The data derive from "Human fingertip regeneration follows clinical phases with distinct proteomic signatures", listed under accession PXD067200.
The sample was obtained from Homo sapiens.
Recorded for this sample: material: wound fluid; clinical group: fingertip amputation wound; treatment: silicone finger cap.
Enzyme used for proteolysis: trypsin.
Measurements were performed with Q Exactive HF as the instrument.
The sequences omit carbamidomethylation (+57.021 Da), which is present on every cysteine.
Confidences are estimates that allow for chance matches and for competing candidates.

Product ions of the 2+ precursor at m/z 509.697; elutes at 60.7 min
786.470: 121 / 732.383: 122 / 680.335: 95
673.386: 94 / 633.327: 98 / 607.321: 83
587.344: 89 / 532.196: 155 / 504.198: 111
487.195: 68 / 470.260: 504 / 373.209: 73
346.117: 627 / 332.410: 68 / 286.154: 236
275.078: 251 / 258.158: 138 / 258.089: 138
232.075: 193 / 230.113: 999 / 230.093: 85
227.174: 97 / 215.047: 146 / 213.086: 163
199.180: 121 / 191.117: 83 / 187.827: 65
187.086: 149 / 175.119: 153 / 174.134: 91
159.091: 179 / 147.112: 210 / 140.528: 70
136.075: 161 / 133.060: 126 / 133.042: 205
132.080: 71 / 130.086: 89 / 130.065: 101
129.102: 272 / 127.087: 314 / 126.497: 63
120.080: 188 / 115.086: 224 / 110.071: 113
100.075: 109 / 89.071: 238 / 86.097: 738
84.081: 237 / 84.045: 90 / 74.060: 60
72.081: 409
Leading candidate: CNAWPCPN
Conf.: 98%
Formula: C42H59N13O13S2
Calculated monoisotopic mass: 1017.3797 Da
Cleavages seen: 5 of 7
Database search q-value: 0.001
Organism: Homo sapiens
Observed mass: 1017.379 Da
Stretches of unproven order: C1-N2, P5-C6
Labelled peaks: 133.060 y1, 230.113 y2, 487.195 y4, 275.078 b2, 346.117 b3, 532.196 b4, 213.086 y2-NH3, 133.042 a1, 504.198 a4, 159.091 W immonium